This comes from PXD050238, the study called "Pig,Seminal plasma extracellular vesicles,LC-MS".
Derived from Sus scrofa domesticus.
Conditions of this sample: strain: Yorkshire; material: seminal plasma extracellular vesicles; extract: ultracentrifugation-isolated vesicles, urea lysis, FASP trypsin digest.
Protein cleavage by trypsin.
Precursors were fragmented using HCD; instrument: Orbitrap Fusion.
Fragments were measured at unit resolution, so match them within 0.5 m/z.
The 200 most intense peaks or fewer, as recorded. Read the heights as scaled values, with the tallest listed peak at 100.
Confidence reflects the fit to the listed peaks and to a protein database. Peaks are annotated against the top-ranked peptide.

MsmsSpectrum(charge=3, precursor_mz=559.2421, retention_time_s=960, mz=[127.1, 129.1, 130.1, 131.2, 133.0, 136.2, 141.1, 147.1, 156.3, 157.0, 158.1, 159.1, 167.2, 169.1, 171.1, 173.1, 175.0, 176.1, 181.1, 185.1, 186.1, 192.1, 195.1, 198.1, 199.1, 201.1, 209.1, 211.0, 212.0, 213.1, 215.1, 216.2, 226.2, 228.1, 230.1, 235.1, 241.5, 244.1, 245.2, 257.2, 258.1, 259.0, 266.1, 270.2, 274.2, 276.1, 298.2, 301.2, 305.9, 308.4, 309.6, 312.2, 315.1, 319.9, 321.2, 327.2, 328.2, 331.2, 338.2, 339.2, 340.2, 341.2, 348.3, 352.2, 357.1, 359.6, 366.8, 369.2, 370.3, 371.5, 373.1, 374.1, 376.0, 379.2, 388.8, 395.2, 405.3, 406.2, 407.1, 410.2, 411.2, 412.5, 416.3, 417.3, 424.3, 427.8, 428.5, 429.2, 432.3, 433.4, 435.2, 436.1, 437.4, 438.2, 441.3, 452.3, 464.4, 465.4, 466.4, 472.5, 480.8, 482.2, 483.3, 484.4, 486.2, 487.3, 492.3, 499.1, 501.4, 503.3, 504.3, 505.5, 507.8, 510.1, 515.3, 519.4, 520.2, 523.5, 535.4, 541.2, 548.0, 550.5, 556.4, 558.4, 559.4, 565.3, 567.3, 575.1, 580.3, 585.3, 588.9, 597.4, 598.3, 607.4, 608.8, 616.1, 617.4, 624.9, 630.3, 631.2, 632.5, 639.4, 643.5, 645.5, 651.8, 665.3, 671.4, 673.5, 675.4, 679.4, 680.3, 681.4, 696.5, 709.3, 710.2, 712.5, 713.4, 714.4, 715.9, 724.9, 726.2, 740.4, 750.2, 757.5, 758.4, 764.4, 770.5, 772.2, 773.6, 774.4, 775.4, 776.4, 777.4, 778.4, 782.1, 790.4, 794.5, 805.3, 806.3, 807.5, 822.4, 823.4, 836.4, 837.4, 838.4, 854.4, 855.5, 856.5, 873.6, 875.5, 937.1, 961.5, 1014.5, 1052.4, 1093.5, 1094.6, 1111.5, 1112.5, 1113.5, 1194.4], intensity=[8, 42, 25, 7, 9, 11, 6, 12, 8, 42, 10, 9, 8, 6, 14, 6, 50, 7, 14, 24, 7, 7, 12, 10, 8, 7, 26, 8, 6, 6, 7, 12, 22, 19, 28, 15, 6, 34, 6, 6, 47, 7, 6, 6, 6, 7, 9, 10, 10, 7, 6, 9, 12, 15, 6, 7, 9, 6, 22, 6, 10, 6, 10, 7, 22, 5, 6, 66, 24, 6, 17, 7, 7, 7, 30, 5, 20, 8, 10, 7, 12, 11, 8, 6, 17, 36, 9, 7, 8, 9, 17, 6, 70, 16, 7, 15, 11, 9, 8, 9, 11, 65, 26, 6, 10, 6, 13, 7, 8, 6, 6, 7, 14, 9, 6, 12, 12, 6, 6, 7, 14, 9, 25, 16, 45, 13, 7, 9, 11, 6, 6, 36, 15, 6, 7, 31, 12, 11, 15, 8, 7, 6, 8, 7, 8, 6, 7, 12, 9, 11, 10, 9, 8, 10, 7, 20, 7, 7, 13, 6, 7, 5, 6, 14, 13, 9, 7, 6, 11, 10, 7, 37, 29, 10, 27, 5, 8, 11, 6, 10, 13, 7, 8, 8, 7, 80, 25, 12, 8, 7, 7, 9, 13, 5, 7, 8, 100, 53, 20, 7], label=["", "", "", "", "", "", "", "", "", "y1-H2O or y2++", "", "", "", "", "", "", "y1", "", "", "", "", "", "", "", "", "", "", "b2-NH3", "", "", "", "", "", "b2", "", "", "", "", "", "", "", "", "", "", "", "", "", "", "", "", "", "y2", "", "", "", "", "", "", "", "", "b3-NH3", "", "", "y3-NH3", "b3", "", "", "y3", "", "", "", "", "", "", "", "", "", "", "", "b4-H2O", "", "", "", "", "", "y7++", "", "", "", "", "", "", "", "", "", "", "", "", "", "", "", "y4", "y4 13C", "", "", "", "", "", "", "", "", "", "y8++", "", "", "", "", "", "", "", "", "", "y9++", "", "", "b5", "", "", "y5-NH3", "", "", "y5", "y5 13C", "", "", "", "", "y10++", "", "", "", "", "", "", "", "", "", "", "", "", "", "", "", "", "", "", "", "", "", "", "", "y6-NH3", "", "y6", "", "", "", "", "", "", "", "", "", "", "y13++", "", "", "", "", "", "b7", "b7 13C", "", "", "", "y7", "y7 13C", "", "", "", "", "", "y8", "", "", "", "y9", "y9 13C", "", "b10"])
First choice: (+42.01)-ANEAHPC(+57.02)PC(+57.02)DIGHR (prob. 99%)
Modified residues: acetylation on the N-terminus, carbamidomethylation on C7 and carbamidomethylation on C9 | Molecular formula: C67H102N24O23S2 | Precursor error: +3.2 ppm | Explained intensity: 31% | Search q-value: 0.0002 | Observed mass: 1674.704 Da | Order not fixed by the main ion series: none